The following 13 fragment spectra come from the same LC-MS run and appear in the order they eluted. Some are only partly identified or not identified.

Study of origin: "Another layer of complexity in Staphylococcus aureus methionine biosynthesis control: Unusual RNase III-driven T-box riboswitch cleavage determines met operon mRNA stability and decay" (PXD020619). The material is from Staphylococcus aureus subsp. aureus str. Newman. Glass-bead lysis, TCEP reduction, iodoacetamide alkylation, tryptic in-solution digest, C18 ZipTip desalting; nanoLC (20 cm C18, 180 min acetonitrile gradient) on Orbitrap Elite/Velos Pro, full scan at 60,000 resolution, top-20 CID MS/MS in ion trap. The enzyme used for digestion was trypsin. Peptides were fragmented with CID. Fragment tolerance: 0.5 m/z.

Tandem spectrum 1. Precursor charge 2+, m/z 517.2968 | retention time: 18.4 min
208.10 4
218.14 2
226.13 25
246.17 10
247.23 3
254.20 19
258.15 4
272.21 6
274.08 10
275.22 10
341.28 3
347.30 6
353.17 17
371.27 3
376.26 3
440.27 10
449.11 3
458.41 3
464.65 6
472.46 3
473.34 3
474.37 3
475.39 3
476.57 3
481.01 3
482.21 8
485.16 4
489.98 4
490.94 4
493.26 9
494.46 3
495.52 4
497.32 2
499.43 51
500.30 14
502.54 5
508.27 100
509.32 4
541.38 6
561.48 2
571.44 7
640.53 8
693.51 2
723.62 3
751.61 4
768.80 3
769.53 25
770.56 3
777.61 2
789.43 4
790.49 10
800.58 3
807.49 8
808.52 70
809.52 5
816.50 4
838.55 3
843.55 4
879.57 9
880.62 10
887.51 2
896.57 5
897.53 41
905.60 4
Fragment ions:
y2	226.13
y3	341.28
y5	541.38
y6	640.53
y7	769.53
y8	897.53
b4	493.26
b6	693.51
b7	808.52
b8	879.57
b3-H2O	376.26
b4-H2O	475.39
b7-H2O	790.49
precursor-H2O++	508.27
y7 M+1	770.56
b7 M+1	809.52
Top candidate: K[+8.0142]QEVTVDAK[+8.0142], confident
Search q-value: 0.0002
Order taken from the database: T5-V6

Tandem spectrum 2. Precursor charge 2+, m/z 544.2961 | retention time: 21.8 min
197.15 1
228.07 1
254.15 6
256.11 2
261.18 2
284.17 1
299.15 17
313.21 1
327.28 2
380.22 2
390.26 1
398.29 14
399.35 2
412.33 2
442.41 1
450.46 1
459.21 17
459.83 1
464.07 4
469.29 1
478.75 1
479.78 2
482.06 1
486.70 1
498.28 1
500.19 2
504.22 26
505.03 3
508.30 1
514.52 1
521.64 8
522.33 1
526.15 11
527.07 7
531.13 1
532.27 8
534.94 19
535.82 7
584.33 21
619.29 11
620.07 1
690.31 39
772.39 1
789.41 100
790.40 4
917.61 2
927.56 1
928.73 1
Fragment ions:
y5	504.22
y6	619.29
y7	690.31
y8	789.41
y9	917.61
y9++	459.21
b2	299.15
b3	398.29
b5	584.33
b3 M+1	399.35
y5 M+1	505.03
y8 M+1	790.40
Top candidate: [+57.0215]-LKVADNSGAR, fairly confident
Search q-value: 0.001
Order taken from the database: N6-R10

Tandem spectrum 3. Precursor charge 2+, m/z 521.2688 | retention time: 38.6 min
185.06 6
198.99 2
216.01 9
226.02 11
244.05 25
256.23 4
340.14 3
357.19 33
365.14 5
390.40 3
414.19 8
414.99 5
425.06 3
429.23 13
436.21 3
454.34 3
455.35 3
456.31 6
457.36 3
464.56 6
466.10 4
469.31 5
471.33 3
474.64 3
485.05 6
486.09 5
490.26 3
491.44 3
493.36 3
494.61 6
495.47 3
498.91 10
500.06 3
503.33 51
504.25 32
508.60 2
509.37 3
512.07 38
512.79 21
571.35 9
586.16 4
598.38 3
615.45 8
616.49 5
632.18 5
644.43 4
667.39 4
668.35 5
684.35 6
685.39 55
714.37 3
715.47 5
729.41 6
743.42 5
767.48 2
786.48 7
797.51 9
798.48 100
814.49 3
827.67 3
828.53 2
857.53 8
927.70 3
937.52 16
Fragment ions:
y2	256.23
y4	456.31
y5	571.35
y6	685.39
y7	798.48
b2	244.05
b4	471.33
b7	786.48
b2-H2O	226.02
a2	216.01
b3 or y3	357.19
precursor-H2O++	512.07
Top candidate: NELNDVTTK[+8.0142], confident
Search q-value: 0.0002
Order taken from the database: N1-E2, V6-T7, T8-K9

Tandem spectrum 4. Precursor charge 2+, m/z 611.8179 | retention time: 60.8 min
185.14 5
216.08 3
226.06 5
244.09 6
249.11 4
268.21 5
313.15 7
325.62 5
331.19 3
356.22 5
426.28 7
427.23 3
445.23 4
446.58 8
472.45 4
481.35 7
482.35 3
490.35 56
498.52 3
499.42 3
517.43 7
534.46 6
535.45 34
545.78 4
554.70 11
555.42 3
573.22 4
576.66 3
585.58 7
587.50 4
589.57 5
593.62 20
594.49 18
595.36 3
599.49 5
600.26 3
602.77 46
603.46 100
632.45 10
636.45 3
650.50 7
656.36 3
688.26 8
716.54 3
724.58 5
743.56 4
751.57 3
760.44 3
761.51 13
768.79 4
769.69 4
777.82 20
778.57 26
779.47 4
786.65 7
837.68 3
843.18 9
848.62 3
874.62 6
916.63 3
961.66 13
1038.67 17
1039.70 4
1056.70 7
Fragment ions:
y1	185.14
y4	535.45
y5	650.50
y8++	490.35
y9++	554.70
b2	244.09
b3	331.19
b5	573.22
b6	688.26
b9	1038.67
y4-H2O	517.43
y5-H2O	632.45
y6-H2O	761.51
y7-H2O	874.62
y8-H2O	961.66
b2-H2O	226.06
b3-H2O	313.15
b4-H2O	426.28
b5-H2O	555.42
a2	216.08
y3-H2O or y7++	446.58
precursor-H2O++	602.77
b9 M+1	1039.70
Top candidate: NESLEDALR[+10.0083]R[+10.0083], confident
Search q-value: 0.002
Order taken from the database: L4-E5, A7-R9

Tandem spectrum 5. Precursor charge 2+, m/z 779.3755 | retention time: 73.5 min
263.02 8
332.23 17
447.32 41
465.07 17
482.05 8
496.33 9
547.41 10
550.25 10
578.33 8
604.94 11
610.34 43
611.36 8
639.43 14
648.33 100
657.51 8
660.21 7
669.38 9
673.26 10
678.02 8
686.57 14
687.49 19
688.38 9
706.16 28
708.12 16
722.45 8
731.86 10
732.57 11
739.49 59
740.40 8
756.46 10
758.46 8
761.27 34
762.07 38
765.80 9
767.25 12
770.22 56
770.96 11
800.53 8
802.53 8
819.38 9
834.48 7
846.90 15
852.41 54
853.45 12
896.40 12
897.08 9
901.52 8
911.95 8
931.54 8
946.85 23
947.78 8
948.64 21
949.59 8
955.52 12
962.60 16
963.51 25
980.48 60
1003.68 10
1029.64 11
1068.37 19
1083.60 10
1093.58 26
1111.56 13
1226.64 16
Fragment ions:
y4	447.32
y5	610.34
y6	739.49
y7	852.41
y8	980.48
y9	1093.58
y9++	547.41
y10++	604.94
y11++	648.33
b2	263.02
b4	465.07
b5	578.33
b7	819.38
b8	948.64
b9	1111.56
b10	1226.64
y7-H2O	834.48
y8-H2O	962.60
y8-NH3	963.51
y8-H2O++	482.05
b7-NH3	802.53
a5	550.25
y3 or b3-H2O	332.23
b6 or y12++	706.16
precursor-H2O++	770.22
y5 M+1	611.36
y6 M+1	740.40
y7 M+1	853.45
b8 M+1	949.59
Top candidate: FDSDIQLEYN[+0.9840]GKK, confident
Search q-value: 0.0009
Order taken from the database: F1-D2, G11-K13

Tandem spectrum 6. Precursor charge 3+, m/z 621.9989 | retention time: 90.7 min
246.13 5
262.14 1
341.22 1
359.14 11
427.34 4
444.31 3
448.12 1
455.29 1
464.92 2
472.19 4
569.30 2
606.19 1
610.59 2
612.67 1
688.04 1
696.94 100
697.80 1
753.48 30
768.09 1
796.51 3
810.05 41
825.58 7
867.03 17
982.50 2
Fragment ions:
y7++	427.34
y8	982.50
y12++	696.94
y12+++	464.92
y13++	753.48
y14++	810.05
y15++	867.03
b2	246.13
b3	359.14
b4	472.19
b5	569.30
a4	444.31
Top candidate: MNLIPTVIETTNR[+10.0083]GER[+10.0083], fairly confident
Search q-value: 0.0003
Order taken from the database: T6-I8, T10-R16

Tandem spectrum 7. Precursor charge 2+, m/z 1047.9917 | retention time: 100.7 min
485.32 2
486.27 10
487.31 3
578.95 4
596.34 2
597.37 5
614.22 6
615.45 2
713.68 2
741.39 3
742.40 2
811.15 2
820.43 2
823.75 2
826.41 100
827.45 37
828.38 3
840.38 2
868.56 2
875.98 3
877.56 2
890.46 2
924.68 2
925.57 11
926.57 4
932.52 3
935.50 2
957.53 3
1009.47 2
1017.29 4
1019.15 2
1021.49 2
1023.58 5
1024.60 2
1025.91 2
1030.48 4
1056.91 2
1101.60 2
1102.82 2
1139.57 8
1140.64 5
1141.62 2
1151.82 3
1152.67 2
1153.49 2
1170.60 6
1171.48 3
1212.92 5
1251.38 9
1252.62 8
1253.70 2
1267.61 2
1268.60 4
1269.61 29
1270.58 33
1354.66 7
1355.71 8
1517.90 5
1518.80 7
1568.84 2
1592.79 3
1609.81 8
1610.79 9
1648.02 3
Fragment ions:
y4	486.27
y5	614.22
y7	826.41
y8	925.57
y10	1139.57
y12	1354.66
b6	741.39
b7	828.38
b10	1170.60
b11	1269.61
b14	1609.81
y5-H2O	596.34
y5-NH3	597.37
y9-NH3	1023.58
b14-NH3	1592.79
y4 M+1	487.31
y7 M+1	827.45
y8 M+1	926.57
y9-NH3 M+1	1024.60
y10 M+1	1140.64
b10 M+1	1171.48
b14 M+1	1610.79
Top candidate: GYDIEYSQVDVPDQPSFK[+8.0142], confident
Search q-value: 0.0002
Order taken from the database: G1-Y6, V9-D10, P12-D13, P15-K18

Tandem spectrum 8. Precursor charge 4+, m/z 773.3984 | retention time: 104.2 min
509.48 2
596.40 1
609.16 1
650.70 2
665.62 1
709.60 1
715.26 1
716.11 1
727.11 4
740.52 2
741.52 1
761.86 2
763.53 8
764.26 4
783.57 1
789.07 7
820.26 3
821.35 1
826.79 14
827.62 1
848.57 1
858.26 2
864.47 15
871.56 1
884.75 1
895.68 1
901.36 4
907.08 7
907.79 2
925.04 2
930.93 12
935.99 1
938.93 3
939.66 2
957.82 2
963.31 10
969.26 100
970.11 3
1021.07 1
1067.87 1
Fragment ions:
y14++	763.53
y14+++	509.48
y15++	820.26
y22+++	789.07
y23+++	826.79
y24+++	864.47
y25+++	907.08
y26+++	930.93
y27+++	969.26
y27-NH3+++ or y27-H2O+++	963.31
Top candidate: SVDAQIIGEHGDTELPVWSHANIAGQPLK[+8.0142], fairly confident
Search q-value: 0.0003
Order taken from the database: S1-V2, G8-E14, P16-K29

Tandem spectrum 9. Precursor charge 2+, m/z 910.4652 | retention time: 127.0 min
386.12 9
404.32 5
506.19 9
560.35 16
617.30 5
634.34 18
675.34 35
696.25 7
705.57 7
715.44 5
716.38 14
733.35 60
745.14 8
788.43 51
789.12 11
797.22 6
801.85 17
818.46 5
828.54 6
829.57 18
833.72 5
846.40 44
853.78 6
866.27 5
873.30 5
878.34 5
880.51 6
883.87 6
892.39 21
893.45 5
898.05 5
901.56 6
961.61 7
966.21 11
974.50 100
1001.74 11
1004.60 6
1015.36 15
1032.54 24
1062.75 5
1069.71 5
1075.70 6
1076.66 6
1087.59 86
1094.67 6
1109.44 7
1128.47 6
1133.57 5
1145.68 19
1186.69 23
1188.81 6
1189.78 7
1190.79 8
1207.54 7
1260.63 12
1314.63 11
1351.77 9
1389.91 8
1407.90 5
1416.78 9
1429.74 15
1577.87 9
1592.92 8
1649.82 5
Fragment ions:
y3	404.32
y5	560.35
y6	675.34
y7	788.43
y8	974.50
y9	1087.59
y10	1186.69
y11	1314.63
y12	1429.74
y13	1592.92
y14	1649.82
b4	506.19
b5	634.34
b6	733.35
b7	846.40
b8	1032.54
b9	1145.68
b10	1260.63
b12	1416.78
y9-H2O	1069.71
b5-NH3	617.30
b6-NH3	716.38
b7-H2O	828.54
a7	818.46
a8	1004.60
precursor-H2O++	901.56
Top candidate: [+57.0215]-LGYDQVLWLDGVEQK, leaning

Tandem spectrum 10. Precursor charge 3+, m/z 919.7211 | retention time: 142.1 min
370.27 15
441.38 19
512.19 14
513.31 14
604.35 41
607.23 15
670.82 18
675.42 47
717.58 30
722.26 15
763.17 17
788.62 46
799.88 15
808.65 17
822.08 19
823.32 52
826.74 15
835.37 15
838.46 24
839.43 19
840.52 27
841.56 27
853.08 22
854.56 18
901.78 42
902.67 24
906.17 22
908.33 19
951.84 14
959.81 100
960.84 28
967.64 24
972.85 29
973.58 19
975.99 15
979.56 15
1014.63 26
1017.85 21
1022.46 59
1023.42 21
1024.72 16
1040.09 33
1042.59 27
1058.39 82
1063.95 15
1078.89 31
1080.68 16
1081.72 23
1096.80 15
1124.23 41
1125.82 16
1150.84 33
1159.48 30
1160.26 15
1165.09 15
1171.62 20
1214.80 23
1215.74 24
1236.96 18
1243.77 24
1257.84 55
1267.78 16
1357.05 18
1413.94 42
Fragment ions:
y3	370.27
y4	441.38
y6	675.42
y7	838.46
y8	967.64
y9	1096.80
y10	1243.77
y16++	959.81
b7	840.52
b10	1171.62
Top candidate: GMFNETC[+57.0215]PSFDDIFEEYYAAGQR[+10.0083], confident
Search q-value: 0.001
Order taken from the database: G1-C7, P8-F10, D11-I13, Y18-A19, G21-R23

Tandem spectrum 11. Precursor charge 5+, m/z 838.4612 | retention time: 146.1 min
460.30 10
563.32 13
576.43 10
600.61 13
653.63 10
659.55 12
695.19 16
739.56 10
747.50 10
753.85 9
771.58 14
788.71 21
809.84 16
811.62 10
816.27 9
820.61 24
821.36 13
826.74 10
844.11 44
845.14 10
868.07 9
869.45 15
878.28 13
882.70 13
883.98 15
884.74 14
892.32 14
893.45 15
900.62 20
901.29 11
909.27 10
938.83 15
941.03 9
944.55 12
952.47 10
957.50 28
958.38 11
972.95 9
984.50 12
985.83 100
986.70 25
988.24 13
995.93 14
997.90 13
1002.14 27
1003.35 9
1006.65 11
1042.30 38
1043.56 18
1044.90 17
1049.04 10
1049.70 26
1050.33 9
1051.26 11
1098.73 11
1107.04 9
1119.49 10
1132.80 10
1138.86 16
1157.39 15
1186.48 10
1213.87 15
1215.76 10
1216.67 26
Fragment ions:
y7	869.45
y8	984.50
y9	1098.73
y15++	844.11
y18++	985.83
y19++	1042.30
y21++	1157.39
y22++	1213.87
b10	944.55
b11	1043.56
b13++	659.55
b22++	1138.86
Top candidate: LAAEGK[+8.0142]PVLGVC[+57.0215]NGFQILTEIGLLPGALLHNDSHLFISR[+10.0083], fairly confident
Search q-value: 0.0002
Order taken from the database: L1-G10, C12-N13, G14-I17, T19-E20, P25-H30, S33-R39

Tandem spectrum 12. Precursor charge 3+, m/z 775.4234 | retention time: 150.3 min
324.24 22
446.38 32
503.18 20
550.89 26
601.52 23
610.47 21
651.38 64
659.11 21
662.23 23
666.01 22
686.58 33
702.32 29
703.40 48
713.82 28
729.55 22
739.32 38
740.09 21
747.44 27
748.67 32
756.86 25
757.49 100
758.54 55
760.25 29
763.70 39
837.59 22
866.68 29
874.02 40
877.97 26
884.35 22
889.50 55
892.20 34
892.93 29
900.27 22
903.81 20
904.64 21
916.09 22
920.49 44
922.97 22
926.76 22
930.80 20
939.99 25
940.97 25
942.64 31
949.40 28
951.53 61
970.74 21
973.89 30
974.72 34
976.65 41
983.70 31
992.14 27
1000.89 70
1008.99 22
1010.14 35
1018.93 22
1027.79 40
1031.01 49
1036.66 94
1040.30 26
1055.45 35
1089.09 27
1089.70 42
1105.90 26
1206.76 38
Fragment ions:
y4	446.38
y6	703.40
y8	976.65
y9	1105.90
y10	1206.76
y13++	739.32
y15++	837.59
y17++	922.97
y18++	951.53
y19++	1000.89
y20++	1036.66
b3	324.24
b7	651.38
b8	748.67
b10	904.64
b13++	610.47
b18++	939.99
b19++	983.70
b20++	1040.30
b21++	1089.70
b12-H2O++	550.89
b13-H2O++	601.52
b14-H2O++	666.01
b19-H2O++	974.72
Top candidate: [+26.0157]-ILAVGGNPVGTLTEC[+57.0215]LEQSIVK, leaning

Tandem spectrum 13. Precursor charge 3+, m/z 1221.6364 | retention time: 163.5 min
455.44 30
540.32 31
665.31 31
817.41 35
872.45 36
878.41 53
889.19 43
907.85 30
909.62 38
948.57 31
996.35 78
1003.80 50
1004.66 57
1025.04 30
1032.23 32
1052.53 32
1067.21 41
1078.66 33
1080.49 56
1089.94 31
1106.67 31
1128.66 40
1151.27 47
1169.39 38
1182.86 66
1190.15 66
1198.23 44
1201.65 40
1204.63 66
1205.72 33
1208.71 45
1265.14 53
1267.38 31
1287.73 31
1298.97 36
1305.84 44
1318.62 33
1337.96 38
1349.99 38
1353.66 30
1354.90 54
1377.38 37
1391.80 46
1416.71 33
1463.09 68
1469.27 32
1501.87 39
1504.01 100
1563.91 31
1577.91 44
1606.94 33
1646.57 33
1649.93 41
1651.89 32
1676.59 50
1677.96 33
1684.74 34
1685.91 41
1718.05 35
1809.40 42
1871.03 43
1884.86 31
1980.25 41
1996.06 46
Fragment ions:
y9	909.62
y9++	455.44
y12	1208.71
y13	1305.84
y34++	1718.05
b27++	1377.38
b29++	1469.27
Top candidate: NIVAAGLADQC[+57.0215]EVQLAYAIGVAEPVSIAIDTFGTGK at M+1, tentative